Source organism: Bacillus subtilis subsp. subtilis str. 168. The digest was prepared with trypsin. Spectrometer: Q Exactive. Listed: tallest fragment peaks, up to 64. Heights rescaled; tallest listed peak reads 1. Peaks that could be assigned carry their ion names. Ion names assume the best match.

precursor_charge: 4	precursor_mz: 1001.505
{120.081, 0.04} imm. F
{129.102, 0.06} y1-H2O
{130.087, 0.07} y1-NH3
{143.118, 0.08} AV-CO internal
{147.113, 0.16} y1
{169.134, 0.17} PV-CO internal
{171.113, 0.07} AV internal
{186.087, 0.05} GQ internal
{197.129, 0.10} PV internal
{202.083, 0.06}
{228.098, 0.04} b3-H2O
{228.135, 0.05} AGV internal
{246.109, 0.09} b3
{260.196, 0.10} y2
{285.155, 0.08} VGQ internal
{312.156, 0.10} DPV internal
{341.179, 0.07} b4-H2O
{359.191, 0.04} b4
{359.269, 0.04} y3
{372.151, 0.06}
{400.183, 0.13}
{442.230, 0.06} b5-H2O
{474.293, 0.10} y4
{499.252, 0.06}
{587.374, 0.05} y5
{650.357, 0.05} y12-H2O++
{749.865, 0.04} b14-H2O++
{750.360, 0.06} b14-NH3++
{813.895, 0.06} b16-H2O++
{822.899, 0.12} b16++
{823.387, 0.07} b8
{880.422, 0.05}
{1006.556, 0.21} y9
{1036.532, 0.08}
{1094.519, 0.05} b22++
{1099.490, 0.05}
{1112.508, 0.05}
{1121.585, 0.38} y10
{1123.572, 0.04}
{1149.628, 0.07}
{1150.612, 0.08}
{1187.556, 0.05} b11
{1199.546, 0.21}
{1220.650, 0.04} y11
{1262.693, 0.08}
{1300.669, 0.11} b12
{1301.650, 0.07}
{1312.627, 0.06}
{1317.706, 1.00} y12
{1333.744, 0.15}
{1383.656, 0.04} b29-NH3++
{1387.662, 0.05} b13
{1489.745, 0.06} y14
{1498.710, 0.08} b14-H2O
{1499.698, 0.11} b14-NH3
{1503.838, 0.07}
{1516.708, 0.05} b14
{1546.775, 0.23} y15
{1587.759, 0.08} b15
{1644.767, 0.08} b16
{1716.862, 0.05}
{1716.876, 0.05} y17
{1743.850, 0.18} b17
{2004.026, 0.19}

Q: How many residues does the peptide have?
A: Residues: 40.

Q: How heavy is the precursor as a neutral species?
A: A neutral mass of 4001.991 Da follows from (m/z − 1.00728) × 4.

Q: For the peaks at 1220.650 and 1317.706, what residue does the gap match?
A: Observed 97.056, residue mass 97.053, matched to proline (P).

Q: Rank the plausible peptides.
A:
1. SGTLTYEAVHQLSEAGVGQSTAVGIGGDPVN[Deamidated]GTNFIDVLK [confident, 99%]